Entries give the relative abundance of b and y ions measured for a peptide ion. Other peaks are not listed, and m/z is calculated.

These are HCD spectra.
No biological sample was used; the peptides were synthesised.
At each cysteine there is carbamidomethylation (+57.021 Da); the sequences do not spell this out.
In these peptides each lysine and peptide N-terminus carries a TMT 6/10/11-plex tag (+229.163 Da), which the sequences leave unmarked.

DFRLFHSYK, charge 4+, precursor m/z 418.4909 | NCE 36
270.1732   3 = y2++
324.6870   35 = b3++
345.1971   98 = b1
349.1975   3 = b6+++
376.2757   100 = y1
378.2082   3 = b7+++
381.2290   18 = b4++
382.2186   5 = y4++
432.5627   1 = b8+++
442.9222   4 = y8+++
454.7632   42 = b5++
492.2656   6 = b2
523.2927   21 = b6++
539.3391   51 = y2
566.8087   5 = b7++
626.3711   35 = y3
648.3667   2 = b3
761.4507   2 = b4
763.4300   1 = y4
908.5192   4 = b5

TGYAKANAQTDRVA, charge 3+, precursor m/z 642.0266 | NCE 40
189.1234   6 = y2
331.2179   24 = b1
345.2245   100 = y3
388.2393   15 = b2
460.2514   9 = y4
490.3025   29 = b5++
525.8210   18 = b6++
551.3027   18 = b3
561.2991   9 = y5
582.8425   38 = b7++
618.3611   35 = b8++
622.3398   12 = b4
651.8700   3 = y10++
682.3903   18 = b9++
687.3885   3 = y11++
689.3577   6 = y6
732.9142   3 = b10++
760.3948   12 = y7
768.9202   9 = y12++
790.4277   29 = b11++
797.4310   12 = y13++
874.4377   9 = y8
945.4749   12 = y9

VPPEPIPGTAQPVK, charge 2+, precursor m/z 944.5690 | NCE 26
329.2386   29 = b1
376.2757   4 = y1
426.2914   2 = b2
572.3969   6 = y3
652.3867   5 = b4
780.4534   100 = y13++
862.5236   4 = b6
1026.6145   5 = y8
1236.7513   2 = y10
1316.7412   1 = b11
1559.8994   4 = y13

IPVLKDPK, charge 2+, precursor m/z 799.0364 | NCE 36
343.2543   47 = b1
376.2757   6 = y1
440.3070   2 = b2
473.3285   100 = y2
529.8524   3 = y5++
539.3754   4 = b3
562.8758   17 = b6++
588.3555   4 = y3
627.9129   38 = y7++
652.4595   4 = b4
945.6133   5 = y4
1009.7174   3 = b5
1058.6974   4 = y5
1124.7444   40 = b6
1157.7659   1 = y6
1254.8186   44 = y7